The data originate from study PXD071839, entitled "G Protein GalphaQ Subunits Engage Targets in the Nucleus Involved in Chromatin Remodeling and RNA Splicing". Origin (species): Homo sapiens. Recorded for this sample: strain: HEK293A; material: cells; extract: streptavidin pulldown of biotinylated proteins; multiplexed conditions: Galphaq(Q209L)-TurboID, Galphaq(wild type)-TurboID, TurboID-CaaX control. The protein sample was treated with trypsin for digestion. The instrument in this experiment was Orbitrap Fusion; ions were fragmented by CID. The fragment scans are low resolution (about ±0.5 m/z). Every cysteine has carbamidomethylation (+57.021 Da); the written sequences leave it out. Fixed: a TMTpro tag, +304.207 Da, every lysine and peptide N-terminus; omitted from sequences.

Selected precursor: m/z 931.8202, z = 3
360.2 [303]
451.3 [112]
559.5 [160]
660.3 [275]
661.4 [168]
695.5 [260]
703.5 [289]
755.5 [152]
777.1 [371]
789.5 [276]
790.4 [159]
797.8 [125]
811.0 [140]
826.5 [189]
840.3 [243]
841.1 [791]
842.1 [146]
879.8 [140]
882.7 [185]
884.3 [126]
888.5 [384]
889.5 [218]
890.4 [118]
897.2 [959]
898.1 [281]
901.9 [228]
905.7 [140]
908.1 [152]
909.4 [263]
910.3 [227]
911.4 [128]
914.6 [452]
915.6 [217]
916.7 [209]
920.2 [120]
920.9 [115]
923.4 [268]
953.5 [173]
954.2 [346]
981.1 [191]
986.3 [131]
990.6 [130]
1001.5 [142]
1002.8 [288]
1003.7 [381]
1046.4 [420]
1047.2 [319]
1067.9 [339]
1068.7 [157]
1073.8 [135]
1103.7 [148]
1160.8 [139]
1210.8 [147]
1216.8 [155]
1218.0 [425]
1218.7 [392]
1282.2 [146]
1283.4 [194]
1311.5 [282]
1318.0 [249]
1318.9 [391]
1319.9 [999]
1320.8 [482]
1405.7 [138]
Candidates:
- AVLDREEAAEYQLLVEANDQGR (strong)
Elemental formula: C113[13C]7H194N32[15N]2O42; Bond coverage: 9 of 21; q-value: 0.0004; From protein: Cadherin EGF LAG seven-pass G-type receptor 1 (CELSR1, Q9NYQ6); Position in protein: 413-434; Order not shown by the fragments: A1-D4, R5-E7, A8-E10, Y11-Q12, A17-D19, Q20-R22
Ions assigned:
* 360.2 = y3
* 559.5 = b7++
* 660.3 = y6
* 703.5 = b4 or y12++
* 789.5 = y7
* 790.4 = y7 isotope
* 840.3 = b12++
* 888.5 = y8
* 889.5 = y8 isotope
* 897.2 = b13++
* 953.5 = b14++
* 1001.5 = y9
* 1046.4 = y18++
* 1067.9 = b16++
* 1218.0 = b19++
* 1405.7 = y12